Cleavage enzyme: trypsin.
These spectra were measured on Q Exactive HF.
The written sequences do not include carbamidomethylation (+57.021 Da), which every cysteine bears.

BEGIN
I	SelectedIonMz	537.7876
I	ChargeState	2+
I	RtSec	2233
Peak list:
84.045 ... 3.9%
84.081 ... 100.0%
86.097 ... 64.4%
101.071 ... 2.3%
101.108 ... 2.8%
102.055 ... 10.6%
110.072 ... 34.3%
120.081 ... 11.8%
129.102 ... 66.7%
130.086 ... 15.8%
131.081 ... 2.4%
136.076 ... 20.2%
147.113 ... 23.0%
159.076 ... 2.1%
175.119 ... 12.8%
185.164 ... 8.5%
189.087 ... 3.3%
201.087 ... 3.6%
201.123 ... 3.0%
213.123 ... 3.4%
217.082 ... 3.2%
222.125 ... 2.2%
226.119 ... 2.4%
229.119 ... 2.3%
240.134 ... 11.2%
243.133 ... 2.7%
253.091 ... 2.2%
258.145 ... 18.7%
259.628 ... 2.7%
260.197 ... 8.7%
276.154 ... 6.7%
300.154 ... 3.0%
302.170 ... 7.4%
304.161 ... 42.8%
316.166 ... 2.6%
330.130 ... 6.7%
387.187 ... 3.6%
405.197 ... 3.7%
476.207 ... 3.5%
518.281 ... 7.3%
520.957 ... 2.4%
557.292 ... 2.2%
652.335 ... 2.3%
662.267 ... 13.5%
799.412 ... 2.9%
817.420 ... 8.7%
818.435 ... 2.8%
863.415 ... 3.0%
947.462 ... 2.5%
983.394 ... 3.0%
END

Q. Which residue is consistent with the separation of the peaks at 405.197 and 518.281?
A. The separation is 113.084, consistent with leucine or isoleucine (L/I) at residue mass 113.084.

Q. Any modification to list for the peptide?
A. Negative.

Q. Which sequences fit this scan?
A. KEAEVIEEK (confidence 0.99)

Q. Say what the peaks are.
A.
84.045	E-H2O immonium
84.081	K-NH3 immonium
86.097	L/I immonium
101.108	a1
102.055	E immonium
129.102	y1-H2O
130.086	y1-NH3
147.113	y1
240.134	b2-H2O
258.145	b2
276.154	y2
300.154	int(AEV)
330.130	int(EAE)
387.187	y3-H2O
405.197	y3
518.281	y4
557.292	b5
799.412	b7
817.420	y7

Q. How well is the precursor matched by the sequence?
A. The error is +0.2 ppm, given a calculated m/z of 537.7875.

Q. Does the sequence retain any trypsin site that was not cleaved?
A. 1 missed, following K1.